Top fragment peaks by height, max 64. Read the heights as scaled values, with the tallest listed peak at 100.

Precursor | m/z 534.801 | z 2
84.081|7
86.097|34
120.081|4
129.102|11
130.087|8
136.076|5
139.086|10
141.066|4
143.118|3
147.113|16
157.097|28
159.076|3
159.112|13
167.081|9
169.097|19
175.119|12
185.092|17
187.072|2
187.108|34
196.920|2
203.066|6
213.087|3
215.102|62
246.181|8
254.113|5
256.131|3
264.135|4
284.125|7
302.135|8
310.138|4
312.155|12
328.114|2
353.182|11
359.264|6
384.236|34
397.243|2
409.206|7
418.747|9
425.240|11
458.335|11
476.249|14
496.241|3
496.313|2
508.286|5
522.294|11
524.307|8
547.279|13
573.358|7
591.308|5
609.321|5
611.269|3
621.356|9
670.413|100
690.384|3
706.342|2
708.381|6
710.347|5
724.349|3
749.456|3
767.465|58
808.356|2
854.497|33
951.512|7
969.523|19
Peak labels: 147.113 (y1+), 246.181 (y2+), 359.264 (y3+), 458.335 (y4+), 573.358 (y5+), 670.413 (y6+), 767.465 (y7+), 384.236 (y7++), 854.497 (y8+), 969.523 (y9+), 215.102 (b2+), 302.135 (b3+), 496.241 (b5+), 611.269 (b6+), 129.102 (y1-H2O+), 130.087 (y1-NH3+), 749.456 (y7-H2O+), 418.747 (y8-H2O++), 951.512 (y9-H2O+), 284.125 (b3-H2O+), 187.108 (a2+), 157.097 (SP-CO internal), 167.081 (SP-H2O internal), 185.092 (SP internal), 203.066 (DS internal), 213.087 (PD internal), 310.138 (PPD internal), 312.155 (PDV internal), 409.206 (PPDV internal), 425.240 (PDVL internal), 522.294 (PPDVL internal), 524.307 (PDVLV internal), 621.356 (PPDVLV internal), 84.081 (immonium K-NH3), 86.097 (immonium L/I)
Rank 1: VDSPPDVLVK (0.99)
Modified residues: none | Molecular formula: C48H81N11O16 | Explained intensity: 78% | Bonds covered: 9 of 9 | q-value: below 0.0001 | Protein: Uncharacterized protein (SMACR_00628, A0A8S8ZR78) | Taxon: Sordaria macrospora | Observed mass: 1067.587 Da

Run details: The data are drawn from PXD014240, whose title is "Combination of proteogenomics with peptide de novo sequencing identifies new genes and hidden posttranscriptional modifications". The sample comes from Sordaria macrospora. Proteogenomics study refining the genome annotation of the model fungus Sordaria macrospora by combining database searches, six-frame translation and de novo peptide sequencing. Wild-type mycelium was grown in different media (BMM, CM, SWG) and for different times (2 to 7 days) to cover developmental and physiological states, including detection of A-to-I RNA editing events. Recorded for this sample: strain: R19027 (wild type); genotype: wild type; genome: PRJNA391581; material: mycelium; time: 7 days; medium: BMM liquid medium; method: trypsin digestion, pH 8. The peptides result from digestion with trypsin.